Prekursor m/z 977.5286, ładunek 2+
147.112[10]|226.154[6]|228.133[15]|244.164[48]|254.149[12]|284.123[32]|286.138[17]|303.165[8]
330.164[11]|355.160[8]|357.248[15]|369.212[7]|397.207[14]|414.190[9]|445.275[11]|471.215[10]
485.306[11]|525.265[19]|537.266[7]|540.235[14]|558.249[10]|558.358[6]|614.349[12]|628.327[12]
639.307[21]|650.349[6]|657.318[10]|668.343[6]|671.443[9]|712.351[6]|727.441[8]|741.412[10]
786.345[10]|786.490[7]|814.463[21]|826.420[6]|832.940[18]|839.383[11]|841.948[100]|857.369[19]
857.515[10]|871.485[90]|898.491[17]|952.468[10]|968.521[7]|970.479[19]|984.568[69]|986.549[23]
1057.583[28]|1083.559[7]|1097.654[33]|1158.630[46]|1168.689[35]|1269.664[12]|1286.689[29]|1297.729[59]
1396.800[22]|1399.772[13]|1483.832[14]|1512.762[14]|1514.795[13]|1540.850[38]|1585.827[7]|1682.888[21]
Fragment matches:
147.112 → y1
226.154 → y2-18
228.133 → internal VQ
244.164 → y2
286.138 → b3
330.164 → internal SLE
357.248 → y3
471.215 → b5
485.306 → y4
540.235 → b6-18
558.249 → b6
614.349 → y5
639.307 → b7-18
657.318 → b7
814.463 → y7
839.383 → b9-18
871.485 → y8
952.468 → b10-18
968.521 → prec-18(2+)
970.479 → b10
984.568 → y9
1083.559 → b11
1097.654 → y10
1168.689 → y11
1297.729 → y12
1396.800 → y13
1483.832 → y14
1540.850 → y15
Sequence: ADVQGSVEAILGSLEQLPK, confident
Modified residues: none
Molecular formula: C85H144N22O30
Mass error: +0.4 ppm
Intensity explained: 52%
Cleavages seen: 15 of 18
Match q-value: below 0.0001
Residues the ladder does not order: A1-V3, S13-L14

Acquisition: Conditions of this sample: organism: Synechococcus; treatment: cyanophage infection. Proteolysis was carried out with trypsin. Recorded with HCD fragmentation (instrument: Q Exactive).